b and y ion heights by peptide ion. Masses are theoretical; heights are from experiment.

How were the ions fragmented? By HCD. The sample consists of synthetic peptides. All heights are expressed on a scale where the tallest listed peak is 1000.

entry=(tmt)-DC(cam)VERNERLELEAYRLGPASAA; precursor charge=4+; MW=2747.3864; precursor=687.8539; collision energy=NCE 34
|m/z (Th)|norm. int.|assignment|
|:-:|:-:|:-:|
|161.092|1000|y2+|
|248.124|143|y3+|
|345.197|857|b1+|
|416.214|119|y5+|
|430.214|500|b8+++|
|445.224|214|b5++|
|467.908|71|b9+++|
|473.235|71|y6+|
|502.245|190|b6++|
|505.228|286|b2+|
|510.923|905|b10+++|
|539.630|143|y15+++|
|548.617|119|b11+++|
|566.766|286|b7++|
|582.644|238|y16+++|
|586.320|71|y7+|
|591.631|619|b12+++|
|604.296|214|b3+|
|615.310|381|b13+++|
|669.665|262|b14+++|
|672.692|524|y18+++|
|701.359|71|b9++|
|715.706|71|y19+++|
|721.699|95|b15+++|
|733.339|238|b4+|
|748.729|95|y20+++|
|778.401|95|b17+++|
|802.073|690|y21+++|
|808.941|143|y15++|
|810.751|95|b18+++|
|834.430|286|b19+++|
|863.441|333|b20+++|
|873.463|143|y16++|
|887.120|71|b21+++|
|905.484|143|y9+|
|930.484|119|y17++|
|976.521|238|y10+|
|1003.483|71|b6+|
|1003.994|71|b14++|
|1105.564|143|y11+|
|1218.648|190|y12+|
|1460.774|48|y14+|

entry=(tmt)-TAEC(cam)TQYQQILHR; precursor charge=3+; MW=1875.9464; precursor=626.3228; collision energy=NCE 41
|m/z (Th)|norm. int.|assignment|
|:-:|:-:|:-:|
|175.119|740|y1+|
|213.135|10|y3++|
|312.178|260|y2+|
|331.218|200|b1+|
|402.255|620|b2+|
|425.262|290|y3+|
|531.298|1000|b3+|
|538.346|240|y4+|
|666.405|340|y5+|
|691.328|460|b4+|
|792.376|230|b5+|
|794.463|310|y6+|
|920.435|300|b6+|
|957.526|280|y7+|
|1083.498|50|b7+|
|1085.585|60|y8+|
|1186.633|20|y9+|

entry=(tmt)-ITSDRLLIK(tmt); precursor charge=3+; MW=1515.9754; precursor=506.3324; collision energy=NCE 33
|m/z (Th)|norm. int.|assignment|
|:-:|:-:|:-:|
|245.184|20|y2++|
|343.254|470|b1+|
|376.276|710|y1+|
|401.735|510|b5++|
|436.318|1000|y5++|
|444.302|80|b2+|
|458.277|40|b6++|
|489.360|620|y2+|
|514.819|120|b7++|
|531.334|60|b3+|
|571.361|160|b8++|
|587.871|270|y8++|
|602.444|300|y3+|
|646.361|480|b4+|
|715.528|240|y4+|

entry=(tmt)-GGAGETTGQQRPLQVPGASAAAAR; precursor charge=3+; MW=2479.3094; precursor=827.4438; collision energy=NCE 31
|m/z (Th)|norm. int.|assignment|
|:-:|:-:|:-:|
|175.119|430|y1+|
|246.156|20|y2+|
|287.192|80|b1+|
|317.193|40|y3+|
|344.213|50|b2+|
|386.209|80|y9++|
|388.230|20|y4+|
|415.250|120|b3+|
|435.743|20|y10++|
|472.272|40|b4+|
|546.299|20|y6+|
|601.314|290|b5+|
|604.841|60|y13++|
|636.828|840|b11++|
|674.358|90|y8+|
|682.891|70|y14++|
|702.362|110|b6+|
|741.897|70|b13++|
|746.921|40|y15++|
|771.411|740|y9+|
|803.410|200|b7+|
|805.926|360|b14++|
|839.461|100|y17++|
|855.460|1000|b15++|
|860.431|90|b8+|
|870.479|140|y10+|
|889.985|110|y18++|
|932.497|40|b17++|
|940.508|400|y19++|
|968.016|110|b18++|
|988.490|140|b9+|
|998.538|90|y11+|
|1011.532|100|b19++|
|1033.541|260|y21++|
|1047.051|190|b20++|
|1069.059|120|y22++|
|1082.569|270|b21++|
|1097.570|170|y23++|
|1111.622|40|y12+|
|1116.548|100|b10+|
|1118.088|300|b22++|
|1153.606|530|b23++|
|1208.675|650|y13+|

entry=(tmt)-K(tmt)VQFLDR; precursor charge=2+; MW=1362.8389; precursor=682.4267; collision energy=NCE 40
|m/z (Th)|norm. int.|assignment|
|:-:|:-:|:-:|
|175.119|1000|y1+|
|290.146|50|y2+|
|403.230|30|y3+|
|481.315|160|b4++|
|537.857|60|b5++|
|550.298|40|y4+|
|587.428|150|b1+|
|595.371|230|b6++|
|678.357|30|y5+|
|686.497|50|b2+|
|777.425|50|y6+|
|814.555|60|b3+|
|961.624|30|b4+|
|1074.708|20|b5+|
|1189.734|160|b6+|

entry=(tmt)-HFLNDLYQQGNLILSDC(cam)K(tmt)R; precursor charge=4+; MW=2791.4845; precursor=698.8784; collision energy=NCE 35
|m/z (Th)|norm. int.|assignment|
|:-:|:-:|:-:|
|175.119|240|y1+|
|314.194|40|b3++|
|346.707|90|y3++|
|367.229|160|b1+|
|371.216|100|b4++|
|428.729|1000|b5++|
|447.737|40|y5++|
|485.271|100|b6++|
|504.279|130|y6++|
|514.298|200|b2+|
|560.821|100|y7++|
|566.803|40|b7++|
|617.363|130|y8++|
|627.382|130|b3+|
|646.354|30|y14+++|
|674.384|120|y9++|
|692.407|170|y3+|
|702.895|420|y10++|
|766.924|410|y11++|
|830.954|220|y12++|
|856.451|490|b5+|
|894.466|100|y5+|
|912.485|240|y13++|
|969.027|430|y14++|
|969.536|700|b6+|
|1007.551|110|y6+|
|1132.599|90|b7+|

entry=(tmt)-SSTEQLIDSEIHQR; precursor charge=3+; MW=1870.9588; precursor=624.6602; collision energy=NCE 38
|m/z (Th)|norm. int.|assignment|
|:-:|:-:|:-:|
|175.119|150|y1+|
|220.622|60|y3++|
|277.164|20|y4++|
|303.178|120|y2+|
|317.202|30|b1+|
|385.201|40|y6++|
|404.234|80|b2+|
|440.236|220|y3+|
|442.715|40|y7++|
|499.257|30|y8++|
|505.282|300|b3+|
|553.320|240|y4+|
|634.325|680|b4+|
|682.363|80|y5+|
|762.383|1000|b5+|
|769.395|420|y6+|
|875.467|340|b6+|
|884.422|720|y7+|
|988.551|20|b7+|
|997.506|310|y8+|
|1103.578|20|b8+|
|1110.590|70|y9+|
|1319.653|20|b10+|